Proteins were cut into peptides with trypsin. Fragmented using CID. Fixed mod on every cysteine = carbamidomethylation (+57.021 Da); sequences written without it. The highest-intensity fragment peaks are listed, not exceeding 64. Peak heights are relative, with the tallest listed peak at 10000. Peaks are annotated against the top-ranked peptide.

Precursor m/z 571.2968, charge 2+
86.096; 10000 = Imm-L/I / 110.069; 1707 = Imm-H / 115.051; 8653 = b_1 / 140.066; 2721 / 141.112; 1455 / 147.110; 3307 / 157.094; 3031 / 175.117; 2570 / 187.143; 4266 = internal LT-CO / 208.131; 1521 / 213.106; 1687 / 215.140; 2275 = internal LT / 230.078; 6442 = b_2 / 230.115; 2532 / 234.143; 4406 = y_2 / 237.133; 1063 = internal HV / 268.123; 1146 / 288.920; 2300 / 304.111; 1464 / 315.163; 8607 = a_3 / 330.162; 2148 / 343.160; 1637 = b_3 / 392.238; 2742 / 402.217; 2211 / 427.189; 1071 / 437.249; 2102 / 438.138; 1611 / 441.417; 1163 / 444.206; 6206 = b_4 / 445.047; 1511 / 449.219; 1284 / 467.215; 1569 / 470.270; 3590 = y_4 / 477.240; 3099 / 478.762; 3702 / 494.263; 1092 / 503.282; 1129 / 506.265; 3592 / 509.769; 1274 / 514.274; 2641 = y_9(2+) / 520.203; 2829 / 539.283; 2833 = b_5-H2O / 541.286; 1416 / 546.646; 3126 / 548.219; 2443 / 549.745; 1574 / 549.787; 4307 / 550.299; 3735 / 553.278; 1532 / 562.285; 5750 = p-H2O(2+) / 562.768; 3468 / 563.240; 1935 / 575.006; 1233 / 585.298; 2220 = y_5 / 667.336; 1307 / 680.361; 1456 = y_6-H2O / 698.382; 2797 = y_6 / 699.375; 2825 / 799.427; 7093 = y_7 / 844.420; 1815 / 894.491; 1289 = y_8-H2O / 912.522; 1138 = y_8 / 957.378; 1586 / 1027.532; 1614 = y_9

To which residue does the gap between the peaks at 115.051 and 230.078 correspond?
The spacing of 115.027 matches aspartate (D), whose residue mass is 115.027.

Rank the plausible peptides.
(carb)-ADLTLDHVSK 90%